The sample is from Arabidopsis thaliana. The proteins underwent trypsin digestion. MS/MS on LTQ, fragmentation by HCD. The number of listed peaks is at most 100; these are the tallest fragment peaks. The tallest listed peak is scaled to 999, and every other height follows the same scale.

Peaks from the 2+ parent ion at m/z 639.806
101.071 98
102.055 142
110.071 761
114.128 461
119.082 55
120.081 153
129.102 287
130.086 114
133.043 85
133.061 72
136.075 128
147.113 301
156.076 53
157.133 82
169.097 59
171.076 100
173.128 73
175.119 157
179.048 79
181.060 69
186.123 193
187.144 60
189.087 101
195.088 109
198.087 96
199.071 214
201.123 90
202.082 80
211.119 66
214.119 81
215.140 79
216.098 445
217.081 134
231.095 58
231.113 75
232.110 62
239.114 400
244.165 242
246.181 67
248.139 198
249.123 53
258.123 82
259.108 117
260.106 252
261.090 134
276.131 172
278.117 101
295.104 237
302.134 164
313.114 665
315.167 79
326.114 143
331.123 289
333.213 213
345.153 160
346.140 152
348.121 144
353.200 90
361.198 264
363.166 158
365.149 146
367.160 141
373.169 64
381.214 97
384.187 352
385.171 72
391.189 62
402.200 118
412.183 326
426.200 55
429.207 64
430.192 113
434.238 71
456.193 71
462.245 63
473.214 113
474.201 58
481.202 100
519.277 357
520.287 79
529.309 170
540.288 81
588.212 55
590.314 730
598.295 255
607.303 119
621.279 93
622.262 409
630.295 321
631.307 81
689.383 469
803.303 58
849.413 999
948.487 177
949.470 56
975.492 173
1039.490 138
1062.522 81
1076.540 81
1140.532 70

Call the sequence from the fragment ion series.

Precursor: m/z 639.806; charge: 2+; neutral mass: 1277.597 Da.

y ions: C-terminus first, starting mass water plus a proton (19.018):
y1 147.113: +128.095 = K
y2 246.181: +99.068 = V
y3 333.213: +87.032 = S
y 519.277: +186.064 = a gap that fits W, or A + D, or E + G (order open)
y 590.314: +71.037 = A
y 689.383: +99.069 = V
y 849.413: +160.030 = C(+57.02)
y 948.487: +99.074 = V
y 1062.522: +114.035 = N
Spacing between the final y ion and MH+: 216.08 = a gap that fits D + T, or E + S (order open)

With a proton (1.007) as the starting point, the b ladder from the N-terminus reads:
b2 217.081: +216.074 = a gap that fits D + T, or E + S (order open)
b3 331.123: +114.042 = N
b4 430.192: +99.069 = V

These steps get as far as (216.074 Da)NVC[Carbamidomethyl]VA(186.064 Da)SVK, leaving the gaps open.

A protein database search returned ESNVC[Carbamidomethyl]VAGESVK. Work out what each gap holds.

ES accounts for the 216.074 gap (calc. 216.075).
GE accounts for the 186.064 gap (calc. 186.064).
Calculated mass 1277.592 Da; observed 1277.597 Da.

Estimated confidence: 0.99
Fragment assignments: a1 102.055; y1-H2O 129.102; y1-NH3 130.086; imm(C(cam)) 133.043; y1 147.113; a2 189.087; b2-H2O 199.071; b2 217.081; y2 246.181; b3-H2O 313.114; b3 331.123; y3 333.213; internal-GESV 373.169; a4 402.200; b4-H2O 412.183; b4 430.192; internal-NVC[Carbamidomethyl]V 473.214; y5 519.277; y6 590.314; y7 689.383; y8 849.413; y9 948.487; y10 1062.522